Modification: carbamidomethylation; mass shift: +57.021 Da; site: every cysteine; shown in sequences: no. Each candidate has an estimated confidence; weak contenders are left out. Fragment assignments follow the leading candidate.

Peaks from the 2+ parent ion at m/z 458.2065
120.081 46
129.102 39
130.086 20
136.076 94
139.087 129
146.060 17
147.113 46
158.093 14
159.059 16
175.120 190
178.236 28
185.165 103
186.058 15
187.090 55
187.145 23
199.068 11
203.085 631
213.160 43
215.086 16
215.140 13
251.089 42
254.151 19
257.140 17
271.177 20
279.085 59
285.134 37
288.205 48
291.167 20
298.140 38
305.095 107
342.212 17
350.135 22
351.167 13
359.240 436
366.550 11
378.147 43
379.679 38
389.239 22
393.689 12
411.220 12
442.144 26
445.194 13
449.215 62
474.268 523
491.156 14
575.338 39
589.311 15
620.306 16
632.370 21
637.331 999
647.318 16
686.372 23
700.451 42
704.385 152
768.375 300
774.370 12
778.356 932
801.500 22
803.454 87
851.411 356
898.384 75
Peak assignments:
136.076,imm. Y
158.093,y1-NH3
175.120,y1
215.086,b2-CH4SO
251.089,a2
271.177,y2-NH3
279.085,b2
288.205,y2
342.212,y3-NH3
350.135,internal-YDA
359.240,y3
378.147,b3-CH4SO
442.144,b3
474.268,y4
620.306,y5-NH3
637.331,y5
768.375,y6
Top candidate: M(ox)MYDALR, probability 0.98
Chemical formula: C38H62N10O12S2
Precursor error: -0.6 ppm
Backbone bonds with an ion: 6 of 6
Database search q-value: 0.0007
Measured neutral mass: 914.398 Da
Residues whose order the peaks leave open: none

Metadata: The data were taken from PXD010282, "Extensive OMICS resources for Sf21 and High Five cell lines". Species listed for the study: Spodoptera frugiperda and Trichoplusia ni. Experimental condition: strain: High Five; material: cells; extract: tryptic peptides, high pH reversed-phase prefractionated; method: MaxQuant Andromeda peak list, HCD FTMS. Digestion enzyme: trypsin. Note that fragments of known charge are reported as if singly charged.